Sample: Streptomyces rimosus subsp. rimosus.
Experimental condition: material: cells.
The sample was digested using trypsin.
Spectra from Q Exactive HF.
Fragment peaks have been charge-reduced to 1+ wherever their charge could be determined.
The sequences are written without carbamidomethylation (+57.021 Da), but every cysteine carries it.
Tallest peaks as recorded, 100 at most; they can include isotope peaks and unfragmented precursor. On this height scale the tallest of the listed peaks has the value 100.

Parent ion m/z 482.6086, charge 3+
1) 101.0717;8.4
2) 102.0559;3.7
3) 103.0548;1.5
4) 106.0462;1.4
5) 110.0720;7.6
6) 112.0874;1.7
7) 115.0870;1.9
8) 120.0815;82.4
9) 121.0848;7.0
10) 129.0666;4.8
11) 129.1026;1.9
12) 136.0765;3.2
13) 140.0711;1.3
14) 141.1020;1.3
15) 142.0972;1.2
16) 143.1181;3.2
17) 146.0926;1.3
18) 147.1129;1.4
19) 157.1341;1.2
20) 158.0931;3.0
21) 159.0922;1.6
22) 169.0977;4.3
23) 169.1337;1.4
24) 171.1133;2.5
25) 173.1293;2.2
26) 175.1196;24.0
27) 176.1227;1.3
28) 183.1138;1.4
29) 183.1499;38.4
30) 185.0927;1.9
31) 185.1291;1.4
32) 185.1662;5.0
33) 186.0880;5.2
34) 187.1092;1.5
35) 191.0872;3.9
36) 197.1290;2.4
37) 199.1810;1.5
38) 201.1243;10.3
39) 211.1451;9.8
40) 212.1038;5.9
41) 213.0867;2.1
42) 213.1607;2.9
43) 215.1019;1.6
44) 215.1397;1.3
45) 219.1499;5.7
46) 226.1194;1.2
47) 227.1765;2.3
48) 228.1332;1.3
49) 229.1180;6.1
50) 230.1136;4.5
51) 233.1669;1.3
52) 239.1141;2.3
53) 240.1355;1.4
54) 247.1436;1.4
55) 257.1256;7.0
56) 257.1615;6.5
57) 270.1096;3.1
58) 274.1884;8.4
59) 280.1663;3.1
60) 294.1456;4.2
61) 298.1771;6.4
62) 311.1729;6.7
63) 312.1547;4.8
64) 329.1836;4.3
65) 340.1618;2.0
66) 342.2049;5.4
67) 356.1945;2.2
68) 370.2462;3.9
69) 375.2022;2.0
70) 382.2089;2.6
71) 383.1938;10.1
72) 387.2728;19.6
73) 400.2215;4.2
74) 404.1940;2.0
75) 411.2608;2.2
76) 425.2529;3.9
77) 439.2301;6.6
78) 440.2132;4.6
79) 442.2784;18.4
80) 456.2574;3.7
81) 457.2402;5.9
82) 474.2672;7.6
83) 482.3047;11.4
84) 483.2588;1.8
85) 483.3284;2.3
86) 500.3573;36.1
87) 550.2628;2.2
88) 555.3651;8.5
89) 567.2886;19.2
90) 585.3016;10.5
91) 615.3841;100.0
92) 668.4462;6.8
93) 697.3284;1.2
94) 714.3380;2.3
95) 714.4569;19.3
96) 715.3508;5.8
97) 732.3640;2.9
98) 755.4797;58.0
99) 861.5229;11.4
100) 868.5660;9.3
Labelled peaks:
y5 615.3841
immonium F 120.0815
y4 500.3573
y1 175.1196
y3 387.2728
y6 714.4569
b6-18 567.2886
y7 861.5229
b6 585.3016
internal TV 201.1243
b4-17 383.1938
a1 101.0717
y2 274.1884
internal AGQ 257.1256
immonium F isotope 121.0848
b3-18 311.1729
b5-18 439.2301
y2-17 257.1615
internal DI 229.1180
b2-18 212.1038
b5 457.2402
b7-17 715.3508
internal FV-28 219.1499
internal DIL 342.2049
internal GQ 186.0880
internal LV-28 185.1662
internal AG 129.0666
b3-17 312.1547
b5-17 440.2132
b2 230.1136
b3 329.1836
b4 400.2215
y3-17 370.2462
internal VA-28 143.1181
y1-17 158.0931
internal LV 213.1607
b7 732.3640
b4-18 382.2089
internal VA 171.1133
internal IL 227.1765
internal TV-28 173.1293
internal VAGQ 356.1945
b2-17 213.0867
internal AGQF 404.1940
internal QFV 375.2022
immonium R-17 112.0874
internal VD 215.1019
internal IL-28 199.1810
internal VD-28 187.1092
internal TV-18 183.1138
internal FV 247.1436
y1 isotope 176.1227
internal VAG 228.1332
Suggested sequence: QTVAGQFVDILVR - 99%
Mods: none
Chemical formula: C65H108N18O19
Intensity explained: 66%
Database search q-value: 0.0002
Organism: Streptomyces rimosus
Neutral mass: 1444.804 Da